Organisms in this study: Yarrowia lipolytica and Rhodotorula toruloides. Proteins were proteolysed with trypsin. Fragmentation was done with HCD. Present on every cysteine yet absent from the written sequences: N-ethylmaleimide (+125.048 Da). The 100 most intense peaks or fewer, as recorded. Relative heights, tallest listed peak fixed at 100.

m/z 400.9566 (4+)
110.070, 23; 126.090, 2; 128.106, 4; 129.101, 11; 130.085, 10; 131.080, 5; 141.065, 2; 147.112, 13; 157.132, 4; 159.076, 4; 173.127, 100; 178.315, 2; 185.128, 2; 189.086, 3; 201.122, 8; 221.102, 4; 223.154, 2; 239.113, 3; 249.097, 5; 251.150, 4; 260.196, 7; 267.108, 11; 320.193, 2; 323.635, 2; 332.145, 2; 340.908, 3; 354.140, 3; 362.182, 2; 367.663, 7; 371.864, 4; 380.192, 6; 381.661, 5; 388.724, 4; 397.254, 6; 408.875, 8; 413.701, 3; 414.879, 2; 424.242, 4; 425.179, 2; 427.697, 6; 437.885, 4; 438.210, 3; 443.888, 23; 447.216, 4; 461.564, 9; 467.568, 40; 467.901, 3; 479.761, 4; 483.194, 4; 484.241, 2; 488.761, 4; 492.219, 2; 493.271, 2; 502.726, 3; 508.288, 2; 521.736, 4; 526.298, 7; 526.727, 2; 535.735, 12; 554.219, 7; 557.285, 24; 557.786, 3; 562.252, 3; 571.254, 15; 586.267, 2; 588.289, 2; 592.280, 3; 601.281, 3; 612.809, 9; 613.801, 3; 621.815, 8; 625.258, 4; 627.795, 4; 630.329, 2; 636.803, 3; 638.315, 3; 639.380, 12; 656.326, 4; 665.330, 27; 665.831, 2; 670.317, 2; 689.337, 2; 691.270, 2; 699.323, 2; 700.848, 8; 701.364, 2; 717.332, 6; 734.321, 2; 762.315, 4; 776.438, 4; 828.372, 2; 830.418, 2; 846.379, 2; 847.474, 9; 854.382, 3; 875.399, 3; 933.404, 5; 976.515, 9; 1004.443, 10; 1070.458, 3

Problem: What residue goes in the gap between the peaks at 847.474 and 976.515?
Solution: The step is 129.041; glutamate (E) has residue mass 129.043 and matches it.

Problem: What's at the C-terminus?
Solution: Residue: lysine (K).

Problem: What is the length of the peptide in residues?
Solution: The peptide is 14 residues long.

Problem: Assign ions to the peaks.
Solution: 147.112 (y1 +K) | 260.196 (y2 +I) | 397.254 (y3 +H) | 526.298 (y4 +E) | 639.380 (y5 +L) | 320.193 (y5(2+)) | 776.438 (y6 +H) | 388.724 (y6(2+)) | 847.474 (y7 +A) | 424.242 (y7(2+)) | 976.515 (y8 +E) | 488.761 (y8(2+)) | 557.285 (y9(2+) +H) | 371.864 (y9(3+)) | 621.815 (y10(2+) +E) | 414.879 (y10(3+)) | 665.330 (y11(2+) +S) | 443.888 (y11(3+)) | 700.848 (y12(2+) +A) | 467.568 (y12(3+)) | 201.122 (b2 +SL) | 129.101 (y1-18) | 130.085 (y1-17) | 508.288 (y4-18) | 479.761 (y8-18(2+)) | 612.809 (y10-18(2+)) | 656.326 (y11-18(2+)) | 173.127 (a2) | 131.080 (AS-28 internal) | 141.065 (AS-18 internal) | 157.132 (LA-28 internal) | 159.076 (AS internal) | 185.128 (LA internal) | 223.154 (HL-28 internal) | 239.113 (EH-28 internal) | 249.097 (EH-18 internal) | 251.150 (HL internal) | 267.108 (EH internal) | 354.140 (SEH internal) | 362.182 (HLE-18 internal) | 380.192 (HLE internal) | 425.179 (ASEH internal) | 493.271 (LEHI internal) | 110.070 (immonium H) | 467.901 (y12(3+) M+1) | 557.786 (y9(2+) M+1) | 665.831 (y11(2+) M+1)

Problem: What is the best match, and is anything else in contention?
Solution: {"SLASEHEAHLEHIK": 0.99}

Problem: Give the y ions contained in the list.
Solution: y1, y2, y3, y4, y5, y6, y7, y8, y9, y10, y11 and y12.

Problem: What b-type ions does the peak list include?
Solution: b2.

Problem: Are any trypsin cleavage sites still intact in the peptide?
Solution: Zero.